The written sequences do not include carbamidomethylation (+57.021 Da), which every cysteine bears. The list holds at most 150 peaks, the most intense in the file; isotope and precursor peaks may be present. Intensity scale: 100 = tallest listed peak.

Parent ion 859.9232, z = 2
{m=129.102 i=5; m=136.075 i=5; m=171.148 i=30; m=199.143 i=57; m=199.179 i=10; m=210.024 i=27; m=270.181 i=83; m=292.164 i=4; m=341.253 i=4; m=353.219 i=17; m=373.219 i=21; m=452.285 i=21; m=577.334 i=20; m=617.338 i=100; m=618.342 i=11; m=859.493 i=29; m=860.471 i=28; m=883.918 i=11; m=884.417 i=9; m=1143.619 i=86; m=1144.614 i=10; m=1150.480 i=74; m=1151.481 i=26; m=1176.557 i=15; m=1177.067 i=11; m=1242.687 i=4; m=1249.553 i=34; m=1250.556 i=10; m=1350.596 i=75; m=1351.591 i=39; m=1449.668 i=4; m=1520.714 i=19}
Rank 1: VVAVTVCEEDPFPTR
Confidence: confident, 99%
Alternative assignments: none close
PTMs: only the fixed ones
Monoisotopic mass: 1717.8345 Da
Mass error: -1.6 ppm
Backbone bonds with an ion: 7 of 14
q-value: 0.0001
From protein: Response regulator GacA (uvrY, Q88FJ6)
Species: Pseudomonas putida
Precursor neutral mass: 1717.832 Da
Stretches of unproven order: C7-D10, P11-F12, P13-R15
Matched peaks: [(617.338, "y5"), (270.181, "b3"), (1350.596, "y11"), (1150.480, "y9"), (199.143, "b2"), (1351.591, "y11 isotope"), (1249.553, "y10"), (171.148, "a2"), (1151.481, "y9 isotope"), (452.285, "b5-H2O"), (373.219, "y3"), (1520.714, "y13"), (618.342, "y5 isotope"), (1250.556, "y10 isotope"), (1449.668, "y12")]

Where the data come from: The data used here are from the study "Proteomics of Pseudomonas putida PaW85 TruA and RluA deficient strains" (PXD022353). Organism(s): Pseudomonas putida KT2440. Recorded for this sample: strain: PaW85 (KT2440 isogenic); material: whole cells; genotype: wild type; medium: M9 glucose + casamino acids; time: mid-log phase. The enzyme used for digestion was trypsin. Analysis was carried out on LTQ Orbitrap XL.